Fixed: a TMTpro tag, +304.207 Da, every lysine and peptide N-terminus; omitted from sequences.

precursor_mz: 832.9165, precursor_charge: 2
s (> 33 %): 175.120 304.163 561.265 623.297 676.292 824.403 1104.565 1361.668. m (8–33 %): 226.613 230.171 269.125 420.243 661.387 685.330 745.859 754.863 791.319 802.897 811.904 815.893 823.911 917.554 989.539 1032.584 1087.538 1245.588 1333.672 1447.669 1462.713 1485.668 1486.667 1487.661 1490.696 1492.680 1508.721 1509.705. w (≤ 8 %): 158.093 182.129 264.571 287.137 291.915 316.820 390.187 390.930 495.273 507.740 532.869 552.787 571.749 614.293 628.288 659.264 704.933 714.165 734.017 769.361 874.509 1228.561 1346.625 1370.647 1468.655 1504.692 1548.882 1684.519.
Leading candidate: DLQGRDDAGEER (confident)
Modifications: only the fixed ones
Error: +5.9 ppm
Backbone bonds with an ion: 7 of 11
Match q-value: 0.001
Taxon: Mus musculus
Stretches of unproven order: L2-Q3, G4-R5, A8-E10
Annotated peaks: 175.120: y1+, 304.163: y2+, 561.265: y5+, 676.292: y6+, 791.319: y7+, 1245.588: y11+, 623.297: y11++, 420.243: b1+, 661.387: b3+, 874.509: b5+, 989.539: b6+, 495.273: b6++, 1104.565: b7+, 552.787: b7++, 1361.668: b10+, 745.859: b11++, 158.093: y1-NH3+, 287.137: y2-NH3+, 659.264: y6-NH3+, 1228.561: y11-NH3+, 614.293: y11-H2O++, 1087.538: b7-NH3+, 1333.672: a10+, 823.911: p-H2O++, 824.403: p-NH3++

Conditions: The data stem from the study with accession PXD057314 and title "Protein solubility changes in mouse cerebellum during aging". Organism(s): Mus musculus. Peptides were produced with trypsin as the protease. The mass spectrometer used was Orbitrap Exploris 480, with HCD as the fragmentation method.